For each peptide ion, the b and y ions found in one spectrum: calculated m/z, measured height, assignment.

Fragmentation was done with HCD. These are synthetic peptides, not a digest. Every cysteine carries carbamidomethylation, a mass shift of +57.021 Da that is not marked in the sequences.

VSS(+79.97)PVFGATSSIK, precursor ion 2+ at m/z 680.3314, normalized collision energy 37
147.113,0.14 <y1>;
187.108,0.04 <b2>;
260.197,0.06 <y2>;
347.229,0.09 <y3>;
354.106,0.04 <b3>;
405.721,0.01 <y8^2+>;
434.261,0.11 <y4>;
451.159,0.01 <b4>;
503.782,0.04 <y10^2+>;
535.309,0.12 <y5>;
606.346,0.08 <y6>;
663.367,0.46 <y7>;
810.436,1.00 <y8>;
909.504,0.16 <y9>;
1006.557,0.14 <y10>

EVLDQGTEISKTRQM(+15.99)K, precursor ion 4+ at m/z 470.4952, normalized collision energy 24
147.113,0.10 <y1>;
229.118,0.37 <b2>;
336.527,0.03 <y8^3+>;
340.181,0.02 <y5^2+>;
379.541,0.01 <y9^3+>;
413.224,0.04 <y10^3+>;
432.231,0.48 <y11^3+>;
447.745,0.11 <y7^2+>;
457.229,0.01 <b4>;
474.917,0.38 <y12^3+>;
486.591,0.02 <b13^3+>;
504.287,0.16 <y8^2+>;
513.259,1.00 <y13^3+>;
550.954,0.81 <y14^3+>;
568.808,0.22 <y9^2+>;
578.289,0.02 <b15^3+>;
619.332,0.11 <y10^2+>;
642.309,0.02 <b6>;
647.843,0.96 <y11^2+>;
679.356,0.03 <y5>;
711.872,0.20 <y12^2+>;
769.386,0.24 <y13^2+>

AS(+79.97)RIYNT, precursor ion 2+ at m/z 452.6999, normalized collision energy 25
120.066,1.00 <y1>;
234.108,0.47 <y2>;
393.171,0.24 <b6^2+>;
397.172,0.08 <y3>;
508.228,0.19 <b4>;
666.357,0.04 <y5>;
671.291,0.28 <b5>;
785.334,0.20 <b6>;
833.355,0.07 <y6>

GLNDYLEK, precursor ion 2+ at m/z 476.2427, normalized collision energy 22
147.113,0.10 <y1>;
171.113,0.31 <b2>;
276.155,0.06 <y2>;
285.156,0.03 <b3>;
389.239,0.08 <y3>;
391.190,0.08 <y6^2+>;
400.183,0.02 <b4>;
447.732,0.05 <y7^2+>;
552.303,0.07 <y4>;
667.330,0.14 <y5>;
676.330,0.01 <b6>;
781.373,1.00 <y6>

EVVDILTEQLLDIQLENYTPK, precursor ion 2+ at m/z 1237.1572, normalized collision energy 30
229.118,0.49 <b2>;
244.166,0.92 <y2>;
328.187,0.21 <b3>;
345.213,0.64 <y3>;
443.214,1.00 <b4>;
556.298,0.96 <b5>;
622.320,0.49 <y5>;
669.382,0.38 <b6>;
751.362,0.42 <y6>;
864.446,0.39 <y7>;
992.505,0.77 <y8>;
1027.531,0.18 <b9>;
1105.589,0.68 <y9>;
1140.615,0.19 <b10>;
1220.616,0.91 <y10>;
1333.700,0.94 <y11>;
1446.784,0.39 <y12>

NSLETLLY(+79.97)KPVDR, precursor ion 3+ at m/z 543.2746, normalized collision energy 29
175.119,0.27 <y1>;
202.082,0.30 <b2>;
290.146,0.14 <y2>;
307.685,0.04 <y5^2+>;
315.166,0.20 <b3>;
429.199,0.15 <y6^2+>;
485.742,0.52 <y7^2+>;
486.267,0.56 <y4>;
542.284,0.35 <y8^2+>;
592.807,0.99 <y9^2+>;
614.362,0.25 <y5>;
657.329,0.98 <y10^2+>;
658.341,0.06 <b6>;
713.871,1.00 <y11^2+>;
757.387,0.41 <y12^2+>;
857.392,0.46 <y6>;
970.476,0.34 <y7>;
1083.560,0.04 <y8>

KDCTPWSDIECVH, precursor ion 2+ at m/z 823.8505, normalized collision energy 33
156.077,1.00 <y1>;
244.129,0.10 <b2>;
255.145,0.16 <y2>;
404.160,0.07 <b3>;
415.176,0.15 <y3>;
505.208,0.11 <b4>;
544.218,0.10 <y4>;
571.750,0.03 <y9^2+>;
657.302,0.07 <y5>;
772.329,0.04 <y6>;
788.340,0.03 <b6>;
859.361,0.08 <y7>;
875.372,0.02 <b7>;
990.399,0.07 <b8>;
1045.441,0.03 <y8>;
1103.483,0.03 <b9>;
1142.494,0.13 <y9>;
1232.525,0.02 <b10>;
1243.541,0.01 <y10>;
1392.556,0.01 <b11>

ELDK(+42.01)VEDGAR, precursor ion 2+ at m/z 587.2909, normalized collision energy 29
175.119,0.07 <y1>;
243.134,0.06 <b2>;
303.178,0.30 <y3>;
408.714,0.10 <y7^2+>;
418.204,0.24 <y4>;
466.228,0.10 <y8^2+>;
528.266,0.05 <b4>;
547.247,1.00 <y5>;
627.335,0.01 <b5>;
646.315,0.82 <y6>;
816.421,0.19 <y7>;
931.448,0.51 <y8>;
1044.532,0.06 <y9>

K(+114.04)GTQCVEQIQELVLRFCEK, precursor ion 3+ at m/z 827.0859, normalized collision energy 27
147.113,0.28 <y1>;
300.167,0.61 <b2>;
401.214,0.27 <b3>;
476.258,0.48 <y7^2+>;
523.240,0.19 <b8^2+>;
532.800,0.18 <y8^2+>;
583.254,0.21 <y4>;
661.350,0.19 <y10^2+>;
708.333,0.18 <b11^2+>;
739.356,0.20 <y5>;
781.922,0.35 <y12^2+>;
788.372,0.27 <b6>;
846.443,0.42 <y13^2+>;
852.440,0.33 <y6>;
895.977,0.41 <y14^2+>;
917.415,0.20 <b7>;
949.002,0.26 <b15^2+>;
951.508,0.37 <y7>;
975.992,0.85 <y15^2+>;
1040.022,0.27 <y16^2+>;
1045.473,0.23 <b8>;
1064.592,0.49 <y8>;
1090.546,1.00 <y17^2+>;
1119.056,0.82 <y18^2+>;
1158.557,0.30 <b9>;
1193.635,0.44 <y9>;
1321.693,0.43 <y10>

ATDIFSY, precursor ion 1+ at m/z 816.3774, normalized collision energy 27
269.113,0.11 <y2>;
288.119,1.00 <b3>;
401.203,0.50 <b4>;
416.182,0.17 <y3>;
548.271,0.19 <b5>;
635.304,0.07 <b6>

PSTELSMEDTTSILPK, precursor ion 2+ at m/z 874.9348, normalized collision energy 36
147.113,0.21 <y1>;
185.092,0.21 <b2>;
244.166,1.00 <y2>;
286.140,0.17 <b3>;
357.250,0.24 <y3>;
415.182,0.38 <b4>;
470.334,0.03 <y4>;
528.266,0.14 <b5>;
557.366,0.07 <y5>;
615.298,0.06 <b6>;
658.413,0.02 <y6>;
746.339,0.02 <b7>;
759.461,0.07 <y7>;
874.488,0.15 <y8>;
990.408,0.08 <b9>;
1003.531,0.08 <y9>;
1091.456,0.01 <b10>;
1134.571,0.08 <y10>;
1221.603,0.15 <y11>;
1334.687,0.03 <y12>

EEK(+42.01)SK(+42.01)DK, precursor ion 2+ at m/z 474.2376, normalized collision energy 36
147.113,0.28 <y1>;
259.092,0.03 <b2>;
262.140,0.48 <y2>;
345.195,0.11 <y5^2+>;
432.245,0.37 <y3>;
519.277,1.00 <y4>;
689.383,0.30 <y5>;
818.425,0.03 <y6>